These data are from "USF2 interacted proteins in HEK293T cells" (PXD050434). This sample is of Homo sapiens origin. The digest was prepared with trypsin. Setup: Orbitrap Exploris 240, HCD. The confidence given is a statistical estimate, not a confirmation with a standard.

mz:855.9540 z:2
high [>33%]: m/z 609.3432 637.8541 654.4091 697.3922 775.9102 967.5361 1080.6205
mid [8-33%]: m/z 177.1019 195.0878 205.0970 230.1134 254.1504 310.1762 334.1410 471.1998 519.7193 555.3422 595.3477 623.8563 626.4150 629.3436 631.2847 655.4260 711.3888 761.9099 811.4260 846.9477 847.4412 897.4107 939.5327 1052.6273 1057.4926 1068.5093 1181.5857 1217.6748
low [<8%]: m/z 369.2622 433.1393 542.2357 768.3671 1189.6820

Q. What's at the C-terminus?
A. Alanine, written A.

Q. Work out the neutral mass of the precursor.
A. Take the m/z, subtract 1.00728, multiply what remains by 2, and you get 1709.893 Da.

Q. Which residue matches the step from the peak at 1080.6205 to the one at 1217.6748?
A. The spacing comes out at 137.0543. That corresponds to histidine (H), residue mass 137.0589.

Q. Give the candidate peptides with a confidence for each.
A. RLVWVPSELHGFEAA
Certainty: very high, 99%

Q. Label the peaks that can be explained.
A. 177.1019 = int GF-CO | 195.0878 = int HG | 205.0970 = int GF | 334.1410 = int GFE | 369.2622 = b3 | 471.1998 = int HGFE | 555.3422 = b4 | 609.3432 = b10++ | 626.4150 = a5 | 629.3436 = b11-NH3++ | 631.2847 = y6 | 637.8541 = b11++ | 654.4091 = b5 | 711.3888 = b12++ | 775.9102 = b13++ | 811.4260 = b14++ | 846.9477 = parent-H2O++ | 847.4412 = parent-NH3++ | 967.5361 = b8 | 1052.6273 = a9 | 1057.4926 = y10 | 1080.6205 = b9 | 1189.6820 = a10 | 1217.6748 = b10